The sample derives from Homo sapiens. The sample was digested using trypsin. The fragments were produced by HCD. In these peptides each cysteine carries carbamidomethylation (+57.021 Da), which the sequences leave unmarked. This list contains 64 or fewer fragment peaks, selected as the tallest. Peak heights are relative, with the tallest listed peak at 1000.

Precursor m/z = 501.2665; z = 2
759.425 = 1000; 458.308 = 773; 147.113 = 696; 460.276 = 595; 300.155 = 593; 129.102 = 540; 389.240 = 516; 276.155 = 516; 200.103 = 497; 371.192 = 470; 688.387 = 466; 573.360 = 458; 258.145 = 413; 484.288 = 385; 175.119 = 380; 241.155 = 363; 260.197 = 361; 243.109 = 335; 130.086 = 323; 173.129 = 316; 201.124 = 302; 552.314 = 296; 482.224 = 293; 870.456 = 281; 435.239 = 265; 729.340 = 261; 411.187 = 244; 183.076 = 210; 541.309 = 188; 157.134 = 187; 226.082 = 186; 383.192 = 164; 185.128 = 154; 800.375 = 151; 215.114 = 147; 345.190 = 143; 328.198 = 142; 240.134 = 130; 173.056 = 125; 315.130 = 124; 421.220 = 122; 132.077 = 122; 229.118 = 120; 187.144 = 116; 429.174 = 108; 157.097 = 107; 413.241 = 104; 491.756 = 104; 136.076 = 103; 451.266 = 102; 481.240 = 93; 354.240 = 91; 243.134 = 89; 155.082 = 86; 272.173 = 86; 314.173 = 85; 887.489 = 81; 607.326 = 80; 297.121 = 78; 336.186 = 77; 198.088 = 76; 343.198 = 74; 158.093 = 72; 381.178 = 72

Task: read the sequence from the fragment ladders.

The neutral mass of the precursor (m/z 501.2665, 2+) is 1000.518 Da.

Starting from water plus a proton (19.018), the y series reads from the C-terminus:
y1 147.113: +128.095 = K
y2 276.155: +129.042 = E
y3 389.240: +113.085 = L/I
y4 460.276: +71.036 = A
y5 573.360: +113.084 = L/I
y6 688.387: +115.027 = D
y7 759.425: +71.038 = A
y8 887.489: +128.064 = Q
Remainder from the last y ion to MH+: 114.04 = possibly N, or G + G

b ions in order from the N-terminus, measured from a proton (1.007):
b2 243.109: +242.102 = a gap that may be N + Q (this step gives no order)
b(n) 429.174: +186.065 = a gap that may be W, or A + D, or E + G (this step gives no order)

Sequence with mass gaps: [gap 114.04]QADLALEK. L is written for L/I.

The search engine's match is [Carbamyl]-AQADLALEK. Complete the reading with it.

[Carbamyl]-A accounts for the 114.04 gap (calc. 114.043).
Whole peptide: calculated 1000.519 Da, measured 1000.518.

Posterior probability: 0.99
Ions assigned: 759.425 = y7 | 147.113 = y1 | 460.276 = y4 | 300.155 = internal ADL | 129.102 = y1-H2O | 389.240 = y3 | 276.155 = y2 | 200.103 = internal QA | 371.192 = internal ADLA | 688.387 = y6 | 573.360 = y5 | 258.145 = y2-H2O | 243.109 = b2 | 130.086 = y1-NH3 | 201.124 = internal DL-CO | 870.456 = y8-NH3 | 435.239 = y8-H2O^2+ | 157.134 = internal LA-CO | 226.082 = b2-NH3 | 185.128 = internal LA | 215.114 = a2 | 315.130 = internal QAD | 229.118 = internal DL | 429.174 = b4 | 413.241 = internal DLAL | 243.134 = internal LE | 314.173 = internal ALE | 887.489 = y8 | 297.121 = b3-NH3 | 336.186 = y6-NH3^2+